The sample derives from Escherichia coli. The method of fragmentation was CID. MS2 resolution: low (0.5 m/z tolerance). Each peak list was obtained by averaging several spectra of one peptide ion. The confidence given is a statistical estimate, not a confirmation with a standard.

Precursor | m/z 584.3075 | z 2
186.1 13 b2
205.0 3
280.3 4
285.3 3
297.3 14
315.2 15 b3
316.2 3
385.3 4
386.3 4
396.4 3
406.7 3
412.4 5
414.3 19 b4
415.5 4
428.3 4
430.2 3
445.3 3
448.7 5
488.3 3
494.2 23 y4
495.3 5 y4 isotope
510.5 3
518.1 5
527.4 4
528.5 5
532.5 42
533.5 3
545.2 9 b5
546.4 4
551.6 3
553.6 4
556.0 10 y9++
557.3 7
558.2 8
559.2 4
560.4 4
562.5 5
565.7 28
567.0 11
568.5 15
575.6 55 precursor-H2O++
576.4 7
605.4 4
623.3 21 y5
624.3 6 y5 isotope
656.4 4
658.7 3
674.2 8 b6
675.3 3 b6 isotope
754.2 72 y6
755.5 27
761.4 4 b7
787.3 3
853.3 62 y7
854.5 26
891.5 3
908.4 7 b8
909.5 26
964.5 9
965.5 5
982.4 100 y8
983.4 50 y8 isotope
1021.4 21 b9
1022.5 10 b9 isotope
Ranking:
1. GKEVMESFIK (confidence 0.99)
Modified residues: none
Chemical formula: C52H86N12O16S
Monoisotopic mass: 1166.6005 Da
Bonds covered: 9 of 9
Protein match: Galactofuranose-binding protein YtfQ (ytfQ, P39325)
Residues: 196-205
Protein's organism: Escherichia coli